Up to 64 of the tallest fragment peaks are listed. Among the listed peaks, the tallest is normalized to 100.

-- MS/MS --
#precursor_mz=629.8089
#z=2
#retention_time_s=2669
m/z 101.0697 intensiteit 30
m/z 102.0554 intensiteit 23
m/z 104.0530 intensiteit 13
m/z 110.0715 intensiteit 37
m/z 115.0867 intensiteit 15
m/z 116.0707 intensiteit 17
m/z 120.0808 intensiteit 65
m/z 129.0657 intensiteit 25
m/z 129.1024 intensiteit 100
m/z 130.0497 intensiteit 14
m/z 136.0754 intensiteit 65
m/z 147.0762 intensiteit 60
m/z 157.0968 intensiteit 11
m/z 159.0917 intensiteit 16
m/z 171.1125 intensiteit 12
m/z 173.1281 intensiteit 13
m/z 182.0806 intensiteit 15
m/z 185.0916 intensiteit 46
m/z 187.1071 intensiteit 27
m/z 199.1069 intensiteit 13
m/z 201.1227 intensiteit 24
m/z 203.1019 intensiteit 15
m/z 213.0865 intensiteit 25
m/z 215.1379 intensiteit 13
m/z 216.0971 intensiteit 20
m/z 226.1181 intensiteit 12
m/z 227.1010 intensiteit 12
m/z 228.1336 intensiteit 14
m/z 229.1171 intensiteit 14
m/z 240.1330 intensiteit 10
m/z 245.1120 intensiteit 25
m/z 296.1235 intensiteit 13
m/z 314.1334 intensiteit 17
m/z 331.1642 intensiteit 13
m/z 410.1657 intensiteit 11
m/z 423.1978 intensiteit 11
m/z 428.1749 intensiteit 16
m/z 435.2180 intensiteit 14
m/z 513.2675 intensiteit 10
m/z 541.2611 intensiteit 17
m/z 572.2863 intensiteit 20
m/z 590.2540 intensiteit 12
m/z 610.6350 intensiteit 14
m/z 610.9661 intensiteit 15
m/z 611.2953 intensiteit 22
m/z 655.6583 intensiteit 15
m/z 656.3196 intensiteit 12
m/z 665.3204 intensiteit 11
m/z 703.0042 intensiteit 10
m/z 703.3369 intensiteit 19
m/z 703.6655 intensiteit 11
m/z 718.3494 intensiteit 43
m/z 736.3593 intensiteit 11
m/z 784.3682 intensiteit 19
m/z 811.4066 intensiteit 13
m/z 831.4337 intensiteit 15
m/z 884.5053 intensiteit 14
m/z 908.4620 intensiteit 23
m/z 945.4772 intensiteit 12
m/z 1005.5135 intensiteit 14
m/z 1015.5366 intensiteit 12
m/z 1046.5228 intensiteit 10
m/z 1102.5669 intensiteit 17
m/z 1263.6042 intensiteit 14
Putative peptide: DPTNIKWGEAGA, almost certain, 99%
Modifications: none; Chemical formula: C55H83N15O19; Precursor error: +3.4 ppm; Intensity explained: 30%; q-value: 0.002; Measured neutral mass: 1257.603 Da; Residues the ladder does not order: W7-A10, G11-A12
Ion assignments: {"147.0762": "y2 +GA", "590.2540": "y6", "718.3494": "y7 +K", "831.4337": "y8 +I", "945.4772": "y9 +N", "1046.5228": "y10 +T", "572.2863": "y11++ +P", "213.0865": "b2 +DP", "314.1334": "b3 +T", "428.1749": "b4 +N", "541.2611": "b5 +I", "129.0657": "y2-H2O", "296.1235": "b3-H2O", "410.1657": "b4-H2O", "185.0916": "a2", "513.2675": "a5", "102.0554": "imm. E", "159.0917": "imm. W"}

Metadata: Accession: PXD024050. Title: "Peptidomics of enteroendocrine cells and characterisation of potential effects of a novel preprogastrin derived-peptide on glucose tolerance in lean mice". Sample from Mus musculus. Data were acquired on peptides that had not been treated with a protease. What were the spectra measured on? Q Exactive.